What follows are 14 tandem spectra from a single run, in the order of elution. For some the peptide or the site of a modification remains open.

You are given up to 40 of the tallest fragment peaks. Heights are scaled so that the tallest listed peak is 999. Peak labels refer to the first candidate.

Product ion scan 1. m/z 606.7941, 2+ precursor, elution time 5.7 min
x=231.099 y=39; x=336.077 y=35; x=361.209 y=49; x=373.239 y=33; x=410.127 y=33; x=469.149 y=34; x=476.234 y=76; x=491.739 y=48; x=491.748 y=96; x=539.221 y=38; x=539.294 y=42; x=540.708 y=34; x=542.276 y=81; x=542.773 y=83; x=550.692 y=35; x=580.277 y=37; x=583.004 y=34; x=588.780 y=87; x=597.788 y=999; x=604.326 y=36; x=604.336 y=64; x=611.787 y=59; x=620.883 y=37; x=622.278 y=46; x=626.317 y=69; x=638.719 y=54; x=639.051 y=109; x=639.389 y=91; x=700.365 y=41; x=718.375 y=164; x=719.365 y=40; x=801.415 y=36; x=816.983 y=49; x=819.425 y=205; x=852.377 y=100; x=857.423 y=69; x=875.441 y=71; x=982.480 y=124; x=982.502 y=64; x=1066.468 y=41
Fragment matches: 361.209 y3+ +VDK, 476.234 y4+ +D, 604.326 y5+ +K, 718.375 y6+ +N, 819.425 y7+ +T, 982.480 y8+ +Y, 491.748 y8++, 542.276 y9++ +T, 231.099 b2+ +ET, 852.377 b7+, 1066.468 b9+ +VD, 700.365 y6-H2O+, 801.415 y7-H2O+, 597.788 p-H2O++, 542.773 y9++ isotope
Best match: ETYTNKDVDK (very strong)
Modified residues: none; Molecular formula: C51H81N13O21; Mass error: +5.5 ppm; Backbone bonds with an ion: 8 of 9; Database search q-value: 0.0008; Order not shown by the fragments: V8-D9

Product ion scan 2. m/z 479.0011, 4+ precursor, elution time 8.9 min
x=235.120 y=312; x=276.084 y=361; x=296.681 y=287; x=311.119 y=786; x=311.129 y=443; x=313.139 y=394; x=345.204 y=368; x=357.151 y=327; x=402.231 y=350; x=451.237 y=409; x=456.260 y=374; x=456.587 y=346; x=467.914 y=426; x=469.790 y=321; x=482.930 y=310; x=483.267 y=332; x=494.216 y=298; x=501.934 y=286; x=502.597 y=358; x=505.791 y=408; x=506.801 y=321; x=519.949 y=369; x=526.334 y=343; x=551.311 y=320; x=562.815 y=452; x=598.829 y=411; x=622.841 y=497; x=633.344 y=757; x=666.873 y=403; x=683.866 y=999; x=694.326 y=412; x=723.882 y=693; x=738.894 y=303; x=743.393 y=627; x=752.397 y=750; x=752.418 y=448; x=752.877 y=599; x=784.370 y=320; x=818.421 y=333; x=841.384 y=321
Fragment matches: 311.119 y2+ +YE, 235.120 b2+ +HP, 296.681 b5++ +KTK, 505.791 b9++, 402.231 b11+++ +HG, 666.873 b13++ +GA, 723.882 b14++ +N, 482.930 b14+++, 752.397 b15++ +G, 501.934 b15+++, 494.216 y10-NH3++, 345.204 b3-H2O+, 622.841 b12-NH3++, 743.393 b15-H2O++, 526.334 internal PKTKA, 483.267 b14+++ isotope
Best match: HPKTKAFVTHGGANGVYE (strong)
Modified residues: none; Molecular formula: C86H129N25O25; Mass error: +8.4 ppm; Backbone bonds with an ion: 8 of 17; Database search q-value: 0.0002; Order not shown by the fragments: H1-P2, K3-K5, A6-T9, H10-G11, G12-A13, Y17-E18

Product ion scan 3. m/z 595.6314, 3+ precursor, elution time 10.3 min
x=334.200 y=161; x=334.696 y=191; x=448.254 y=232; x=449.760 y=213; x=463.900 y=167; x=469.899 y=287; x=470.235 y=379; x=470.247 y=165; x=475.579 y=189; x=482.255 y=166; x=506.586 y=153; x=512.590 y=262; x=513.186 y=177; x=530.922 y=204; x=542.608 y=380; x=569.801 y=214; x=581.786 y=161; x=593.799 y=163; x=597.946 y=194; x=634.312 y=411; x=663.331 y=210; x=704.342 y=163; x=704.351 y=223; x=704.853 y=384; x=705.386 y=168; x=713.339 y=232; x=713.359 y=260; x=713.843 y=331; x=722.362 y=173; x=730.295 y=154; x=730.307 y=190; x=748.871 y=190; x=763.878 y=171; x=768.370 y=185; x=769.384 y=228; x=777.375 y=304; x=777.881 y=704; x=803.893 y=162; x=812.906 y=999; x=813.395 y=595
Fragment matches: 448.254 b8++, 569.801 b10++ +NE, 634.312 b11++ +E, 713.359 b13++ +GT, 777.375 b14++ +Q, 812.906 b15++ +A, 704.351 b13-H2O++, 704.853 b13-NH3++, 768.370 b14-H2O++, 803.893 b15-H2O++
Best match: KHQSTITVNEEGTQAAA (strong)
Modified residues: none; Molecular formula: C73H121N23O29; Mass error: +1.3 ppm; Backbone bonds with an ion: 6 of 16; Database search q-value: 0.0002; Order not shown by the fragments: K1-V8, N9-E10, G12-T13

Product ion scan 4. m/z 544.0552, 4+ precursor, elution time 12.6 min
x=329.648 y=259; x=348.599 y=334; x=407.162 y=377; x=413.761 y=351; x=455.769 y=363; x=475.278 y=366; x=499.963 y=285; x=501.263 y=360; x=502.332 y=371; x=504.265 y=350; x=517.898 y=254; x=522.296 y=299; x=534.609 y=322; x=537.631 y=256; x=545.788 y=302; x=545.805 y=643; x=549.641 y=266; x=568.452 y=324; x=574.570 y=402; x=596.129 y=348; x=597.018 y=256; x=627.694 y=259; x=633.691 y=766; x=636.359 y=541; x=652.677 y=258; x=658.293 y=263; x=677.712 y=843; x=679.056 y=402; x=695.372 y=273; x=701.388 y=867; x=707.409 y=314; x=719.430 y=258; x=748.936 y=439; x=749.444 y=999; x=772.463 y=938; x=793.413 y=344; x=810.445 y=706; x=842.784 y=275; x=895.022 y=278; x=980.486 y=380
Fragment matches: 502.332 y4+, 772.463 y7+ +GNV, 636.359 y11++, 748.936 y13++ +PK, 677.712 y17+++, 701.388 y18+++ +A
Best match: AADQYKPKAKYHGNVTLLR (strong)
Modified residues: none; Molecular formula: C98H157N29O27; Mass error: +5.2 ppm; Backbone bonds with an ion: 6 of 18; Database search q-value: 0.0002; Order not shown by the fragments: D3-K6, P7-K8, A9-H12, G13-V15, T16-R19

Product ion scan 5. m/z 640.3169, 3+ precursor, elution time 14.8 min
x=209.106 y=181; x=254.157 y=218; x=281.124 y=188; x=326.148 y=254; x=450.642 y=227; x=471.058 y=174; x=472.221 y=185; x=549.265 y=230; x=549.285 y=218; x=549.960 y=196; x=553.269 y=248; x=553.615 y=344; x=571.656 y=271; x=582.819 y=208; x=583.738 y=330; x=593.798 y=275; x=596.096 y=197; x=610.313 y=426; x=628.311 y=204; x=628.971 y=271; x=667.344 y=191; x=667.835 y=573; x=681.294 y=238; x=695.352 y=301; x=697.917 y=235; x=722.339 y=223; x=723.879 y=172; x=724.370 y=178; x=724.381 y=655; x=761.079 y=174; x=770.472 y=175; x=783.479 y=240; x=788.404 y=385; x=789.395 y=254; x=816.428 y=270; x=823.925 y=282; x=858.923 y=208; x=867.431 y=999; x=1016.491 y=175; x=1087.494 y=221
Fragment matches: 549.265 y5+, 1016.491 y9+, 593.798 y11++ +VA, 667.344 y12++ +F, 723.879 y13++ +L, 788.404 y14++ +E, 823.925 y15++ +A, 867.431 y16++ +S, 858.923 y16-NH3++, 326.148 b4-H2O+
Best match: GQSAELFVAKHAMHQAGH (strong)
Modified residues: none; Molecular formula: C83H127N27O24S; Mass error: +1.1 ppm; Backbone bonds with an ion: 8 of 17; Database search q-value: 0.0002; Order not shown by the fragments: G1-Q2, V8-A9, K10-M13, H14-H18

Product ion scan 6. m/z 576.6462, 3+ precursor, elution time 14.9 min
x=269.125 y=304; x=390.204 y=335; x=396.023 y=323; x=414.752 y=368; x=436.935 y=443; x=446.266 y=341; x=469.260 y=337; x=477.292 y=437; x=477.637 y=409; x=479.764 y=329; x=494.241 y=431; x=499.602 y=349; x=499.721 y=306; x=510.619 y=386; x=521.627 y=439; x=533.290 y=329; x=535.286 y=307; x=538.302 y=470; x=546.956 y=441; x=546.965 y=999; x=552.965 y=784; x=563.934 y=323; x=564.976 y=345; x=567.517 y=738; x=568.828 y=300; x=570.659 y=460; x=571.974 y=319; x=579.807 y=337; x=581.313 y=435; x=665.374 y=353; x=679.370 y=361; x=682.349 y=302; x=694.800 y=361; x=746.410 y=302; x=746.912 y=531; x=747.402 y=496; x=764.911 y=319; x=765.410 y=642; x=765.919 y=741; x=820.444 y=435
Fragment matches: 764.911 y13++, 552.965 y14+++ +Q, 581.313 b10++, 746.410 b13++ +AKM, 820.444 y14-NH3++, 682.349 b6-H2O+, 746.912 b13++ isotope
Best match: AQKDKEKAVYAKMFA (weak)

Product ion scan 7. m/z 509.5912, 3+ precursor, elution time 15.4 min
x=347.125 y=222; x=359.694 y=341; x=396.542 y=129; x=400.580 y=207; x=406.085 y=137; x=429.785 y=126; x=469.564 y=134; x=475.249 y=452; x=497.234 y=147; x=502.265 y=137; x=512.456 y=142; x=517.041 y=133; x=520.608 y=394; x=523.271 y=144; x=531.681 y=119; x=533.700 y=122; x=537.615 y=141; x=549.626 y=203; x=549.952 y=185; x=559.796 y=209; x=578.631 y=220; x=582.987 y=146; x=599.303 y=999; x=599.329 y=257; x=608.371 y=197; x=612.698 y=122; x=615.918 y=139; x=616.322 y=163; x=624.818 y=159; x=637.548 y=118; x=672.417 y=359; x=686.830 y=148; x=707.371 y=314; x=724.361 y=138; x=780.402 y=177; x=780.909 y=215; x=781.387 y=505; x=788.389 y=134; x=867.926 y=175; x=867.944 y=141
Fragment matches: 724.361 y8+, 781.387 y9+ +G, 599.303 b5+, 523.271 b10++
Best match: GFRTHFGGGKTTGFG (strong)
Modified residues: none; Molecular formula: C69H99N21O19; Mass error: +6.0 ppm; Backbone bonds with an ion: 4 of 14; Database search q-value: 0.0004; Order not shown by the fragments: G1-H5, G8-K10, T11-G15

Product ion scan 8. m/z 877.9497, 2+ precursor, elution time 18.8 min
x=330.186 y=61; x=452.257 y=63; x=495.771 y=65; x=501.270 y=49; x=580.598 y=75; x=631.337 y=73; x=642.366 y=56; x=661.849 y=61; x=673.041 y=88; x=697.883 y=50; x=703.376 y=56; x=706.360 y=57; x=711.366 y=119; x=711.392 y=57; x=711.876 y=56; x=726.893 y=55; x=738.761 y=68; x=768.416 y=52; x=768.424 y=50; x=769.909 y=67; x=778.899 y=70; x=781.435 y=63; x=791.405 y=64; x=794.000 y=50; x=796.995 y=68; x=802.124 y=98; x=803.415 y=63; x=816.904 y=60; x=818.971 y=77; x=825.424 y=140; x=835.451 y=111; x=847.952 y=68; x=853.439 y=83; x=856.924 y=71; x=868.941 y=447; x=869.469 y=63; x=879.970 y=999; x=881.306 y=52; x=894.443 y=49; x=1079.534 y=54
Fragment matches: 769.909 y15++, 501.270 b5+, 1079.534 b11+, 661.849 b13++ +KD, 711.366 b14++ +V, 825.424 b16++ +LD, 711.876 y14-NH3++, 816.904 b16-NH3++, 868.941 p-H2O++
Best match: ESVGKGAVHDVKDVLDS (strong)
Modified residues: none; Molecular formula: C74H123N21O28; Mass error: +0.1 ppm; Backbone bonds with an ion: 6 of 16; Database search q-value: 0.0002; Order not shown by the fragments: E1-S2, V3-K5, G6-V11, K12-D13, L15-D16

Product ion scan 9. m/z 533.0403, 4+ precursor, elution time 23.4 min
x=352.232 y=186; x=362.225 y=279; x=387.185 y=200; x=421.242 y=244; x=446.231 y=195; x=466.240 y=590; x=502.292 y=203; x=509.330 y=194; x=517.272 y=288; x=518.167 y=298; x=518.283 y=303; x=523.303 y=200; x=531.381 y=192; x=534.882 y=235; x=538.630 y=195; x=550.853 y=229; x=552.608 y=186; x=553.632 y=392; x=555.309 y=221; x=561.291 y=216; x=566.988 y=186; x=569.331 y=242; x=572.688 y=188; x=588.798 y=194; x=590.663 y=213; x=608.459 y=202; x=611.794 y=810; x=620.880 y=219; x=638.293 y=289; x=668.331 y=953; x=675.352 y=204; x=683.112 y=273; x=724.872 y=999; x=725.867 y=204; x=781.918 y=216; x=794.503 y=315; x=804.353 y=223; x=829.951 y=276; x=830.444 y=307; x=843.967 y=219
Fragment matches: 466.240 y3+ +QYR, 638.293 y5+ +GD, 611.794 y10++, 668.331 y11++ +I, 724.872 y12++ +I, 829.951 y14++ +PI, 553.632 y14+++, 794.503 b7+, 555.309 b15+++, 620.880 b11-NH3++
Best match: GWVKPIIIGRHAYGDQYR (strong)
Modified residues: none; Molecular formula: C99H149N29O24; Mass error: -0.4 ppm; Backbone bonds with an ion: 6 of 17; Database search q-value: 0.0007; Order not shown by the fragments: G1-K4, P5-I6, G9-Y13, G14-D15, Q16-R18

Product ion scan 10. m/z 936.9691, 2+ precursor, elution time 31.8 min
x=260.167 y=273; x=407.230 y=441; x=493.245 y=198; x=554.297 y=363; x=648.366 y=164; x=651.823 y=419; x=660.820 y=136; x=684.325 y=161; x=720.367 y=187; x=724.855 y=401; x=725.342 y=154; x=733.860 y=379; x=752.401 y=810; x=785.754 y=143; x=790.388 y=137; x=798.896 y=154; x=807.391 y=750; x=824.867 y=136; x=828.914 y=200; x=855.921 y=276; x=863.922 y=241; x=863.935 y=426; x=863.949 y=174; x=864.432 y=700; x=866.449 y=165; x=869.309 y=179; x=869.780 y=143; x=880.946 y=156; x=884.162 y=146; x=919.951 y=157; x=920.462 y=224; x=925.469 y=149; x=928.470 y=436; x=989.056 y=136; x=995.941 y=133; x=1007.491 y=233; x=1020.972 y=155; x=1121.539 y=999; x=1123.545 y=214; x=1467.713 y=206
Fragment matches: 407.230 y3+ +FLQ, 554.297 y4+ +F, 752.401 y6+ +PT, 866.449 y7+ +N, 920.462 b8+, 1007.491 b9+ +S, 1121.539 b10+ +N, 733.860 b13++ +PTF, 807.391 b14++ +F, 863.935 b15++ +L, 724.855 b13-H2O++, 725.342 b13-NH3++, 493.245 internal PTFF, 864.432 b15++ isotope
Best match: VTQYRSGQSNPTFFLQ (strong)
Modified residues: none; Molecular formula: C84H125N23O26; Mass error: +3.8 ppm; Backbone bonds with an ion: 7 of 15; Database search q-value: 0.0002; Order not shown by the fragments: V1-Q8, P11-T12

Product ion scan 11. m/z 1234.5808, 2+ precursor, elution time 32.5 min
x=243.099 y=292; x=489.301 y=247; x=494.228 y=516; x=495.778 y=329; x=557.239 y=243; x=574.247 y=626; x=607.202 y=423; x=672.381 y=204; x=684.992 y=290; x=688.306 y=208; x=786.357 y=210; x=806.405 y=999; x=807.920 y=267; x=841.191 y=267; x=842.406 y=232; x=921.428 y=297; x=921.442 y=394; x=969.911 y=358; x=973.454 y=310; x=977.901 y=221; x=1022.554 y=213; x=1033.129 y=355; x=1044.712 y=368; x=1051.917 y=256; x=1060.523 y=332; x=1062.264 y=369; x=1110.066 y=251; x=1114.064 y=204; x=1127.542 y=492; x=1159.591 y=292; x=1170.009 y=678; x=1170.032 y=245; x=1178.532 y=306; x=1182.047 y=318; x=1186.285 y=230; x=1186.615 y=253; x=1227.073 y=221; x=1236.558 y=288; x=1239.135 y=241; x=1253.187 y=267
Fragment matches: 494.228 y4+, 806.405 y7+ +PKS, 921.428 y8+ +D, 574.247 b6+, 1182.047 b22++
Best match: NTGTEAPDYLATVDVDPKSPQYS (weak)

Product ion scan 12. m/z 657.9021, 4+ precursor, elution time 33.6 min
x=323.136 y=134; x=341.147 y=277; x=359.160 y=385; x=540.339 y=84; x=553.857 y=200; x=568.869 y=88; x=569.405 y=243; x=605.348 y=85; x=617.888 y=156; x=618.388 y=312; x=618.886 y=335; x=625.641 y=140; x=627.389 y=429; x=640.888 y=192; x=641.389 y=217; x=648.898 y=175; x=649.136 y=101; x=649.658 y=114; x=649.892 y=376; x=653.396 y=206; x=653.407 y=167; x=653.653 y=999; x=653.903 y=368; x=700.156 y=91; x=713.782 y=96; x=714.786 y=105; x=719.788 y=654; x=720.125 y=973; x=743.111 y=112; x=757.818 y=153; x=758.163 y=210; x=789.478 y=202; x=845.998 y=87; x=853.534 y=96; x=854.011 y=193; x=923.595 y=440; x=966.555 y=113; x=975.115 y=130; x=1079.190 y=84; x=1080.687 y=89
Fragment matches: 569.405 y5+, 923.595 y8+ +PEK, 540.339 y14+++, 853.534 y15++ +S, 1079.190 y19++, 719.788 y19+++, 625.641 y22++++ +TQI, 359.160 b3+ +ETQ, 789.478 b14++, 966.555 b17++ +QPE, 341.147 b3-H2O+, 653.396 p-H2O++++, 653.653 p-NH3++++, 653.903 p-NH3++++ isotope, 720.125 y19+++ isotope
Best match: ETQIPLKLSRQGLLQPEKPIVLK (weak) or ETQIPLKLSRQGILQPEKPIVLK (weak)
Mass alone cannot separate the I and L versions.

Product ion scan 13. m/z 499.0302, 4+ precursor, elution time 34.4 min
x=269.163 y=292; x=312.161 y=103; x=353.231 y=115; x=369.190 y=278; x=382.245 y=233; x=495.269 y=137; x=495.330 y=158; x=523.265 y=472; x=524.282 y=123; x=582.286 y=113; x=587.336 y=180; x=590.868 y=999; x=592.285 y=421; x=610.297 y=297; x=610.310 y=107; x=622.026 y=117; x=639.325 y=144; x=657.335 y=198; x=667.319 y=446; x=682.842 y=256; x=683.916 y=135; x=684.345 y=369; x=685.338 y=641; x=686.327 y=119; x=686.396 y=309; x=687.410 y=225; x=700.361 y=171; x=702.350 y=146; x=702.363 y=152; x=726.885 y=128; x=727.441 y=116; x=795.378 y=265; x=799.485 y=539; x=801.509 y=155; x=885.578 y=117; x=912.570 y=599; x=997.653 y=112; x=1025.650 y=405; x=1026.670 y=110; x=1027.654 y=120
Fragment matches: 269.163 y2+ +LH, 382.245 y3+ +L, 495.330 y4+ +L, 590.868 y10++, 622.026 y17+++, 685.338 b7+, 700.361 b13++, 369.190 b3-H2O+, 523.265 b5-H2O+, 610.297 b6-H2O+, 667.319 b7-H2O+, 795.378 b8-H2O+, 657.335 a7+, 353.231 internal PVR, 587.336 internal PVRFS
Best match: ETRPGSGQPVRFSVLLLH (strong)
Modified residues: none; Molecular formula: C89H145N27O25; Mass error: +0.6 ppm; Backbone bonds with an ion: 7 of 17; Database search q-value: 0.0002; Order not shown by the fragments: T2-G7, P9-S13, L17-H18

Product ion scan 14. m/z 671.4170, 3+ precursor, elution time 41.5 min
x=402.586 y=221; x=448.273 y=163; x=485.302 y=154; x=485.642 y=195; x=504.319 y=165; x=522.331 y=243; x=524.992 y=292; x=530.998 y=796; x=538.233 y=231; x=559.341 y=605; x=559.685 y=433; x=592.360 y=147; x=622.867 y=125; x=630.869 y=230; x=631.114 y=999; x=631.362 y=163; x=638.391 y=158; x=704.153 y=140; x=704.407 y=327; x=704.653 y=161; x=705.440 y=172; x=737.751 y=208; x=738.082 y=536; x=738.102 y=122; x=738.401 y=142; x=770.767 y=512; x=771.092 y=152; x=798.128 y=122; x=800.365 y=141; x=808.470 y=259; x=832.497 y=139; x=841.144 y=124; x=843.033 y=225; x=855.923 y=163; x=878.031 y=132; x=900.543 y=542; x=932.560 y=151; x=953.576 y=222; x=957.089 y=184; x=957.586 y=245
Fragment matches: 832.497 y7+, 843.033 y15++, 900.543 y16++ +D, 957.089 y17++ +L, 638.391 y17+++, 953.576 b9+, 957.586 y17++ isotope
Best match: VLDSVARIVKVQLPAYLK (strong)
Modified residues: none; Molecular formula: C94H162N24O24; Mass error: +4.9 ppm; Backbone bonds with an ion: 5 of 17; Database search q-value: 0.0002; Order not shown by the fragments: S4-V9, K10-V11, Q12-K18

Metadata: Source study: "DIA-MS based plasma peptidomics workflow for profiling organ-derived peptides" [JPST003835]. In terms of species, the sample is from Mus musculus. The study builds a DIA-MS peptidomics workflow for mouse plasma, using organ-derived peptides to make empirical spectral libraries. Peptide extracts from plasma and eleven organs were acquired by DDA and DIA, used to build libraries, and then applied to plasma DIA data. Sample details: material: liver; extract: endogenous peptide extract. No protease digestion was performed before the peptides were measured. The instrument used was timsTOF HT.